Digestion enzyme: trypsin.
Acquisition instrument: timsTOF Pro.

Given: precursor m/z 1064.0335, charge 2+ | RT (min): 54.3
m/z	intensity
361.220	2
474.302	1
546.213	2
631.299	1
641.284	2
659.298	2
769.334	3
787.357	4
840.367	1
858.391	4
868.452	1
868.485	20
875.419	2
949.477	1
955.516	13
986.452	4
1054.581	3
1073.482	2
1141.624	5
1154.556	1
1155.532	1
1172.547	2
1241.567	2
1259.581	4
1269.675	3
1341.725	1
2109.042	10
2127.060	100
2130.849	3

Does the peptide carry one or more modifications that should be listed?
No, there is none to report.

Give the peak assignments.
  361.220 y3+ +SVR
  474.302 y4+ +L
  868.485 y8+
  955.516 y9+ +S
  1054.581 y10+ +V
  1141.624 y11+ +S
  1269.675 y12+ +Q
  949.477 y18++
  546.213 b5+
  659.298 b6+ +L
  787.357 b7+ +Q
  858.391 b8+ +A
  986.452 b9+ +Q
  1073.482 b10+ +S
  1172.547 b11+ +V
  1259.581 b12+ +S
  641.284 b6-H2O+
  1155.532 b11-NH3+
  1241.567 b12-H2O+
  631.299 a6+
  2127.060 precursor+

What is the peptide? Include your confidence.
  TQNSDLQAQSVSPPAELSVR [99%]

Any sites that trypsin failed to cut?
No, none.